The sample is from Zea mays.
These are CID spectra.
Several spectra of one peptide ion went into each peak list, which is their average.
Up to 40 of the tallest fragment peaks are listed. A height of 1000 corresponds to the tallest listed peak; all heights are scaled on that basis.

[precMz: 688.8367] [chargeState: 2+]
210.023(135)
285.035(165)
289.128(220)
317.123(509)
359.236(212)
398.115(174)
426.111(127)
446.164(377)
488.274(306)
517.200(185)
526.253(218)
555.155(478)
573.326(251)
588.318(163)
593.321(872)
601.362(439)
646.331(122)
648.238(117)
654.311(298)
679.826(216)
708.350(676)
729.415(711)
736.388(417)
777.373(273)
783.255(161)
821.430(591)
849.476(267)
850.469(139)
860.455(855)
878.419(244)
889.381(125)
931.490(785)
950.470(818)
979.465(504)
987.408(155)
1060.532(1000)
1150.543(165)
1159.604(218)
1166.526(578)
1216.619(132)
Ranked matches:
* C(+57.02)GVEAMQLEALR: 99%
Formula: C56H97N17O19S2
Theoretical neutral mass: 1375.6588 Da
Matched intensity: 44%
Cleavages seen: 9 of 11
Residues the ladder does not order: A10-R12
Fragment annotation:
* 1060.532 = y9
* 860.455 = y7
* 931.490 = y8
* 729.415 = y6
* 317.123 = b3
* 601.362 = y5
* 446.164 = b4
* 488.274 = y4
* 289.128 = a3
* 1159.604 = y10
* 679.826 = parent-H2O^2
* 359.236 = y3
* 517.200 = b5
* 1216.619 = y11
* 889.381 = b8
* 648.238 = b6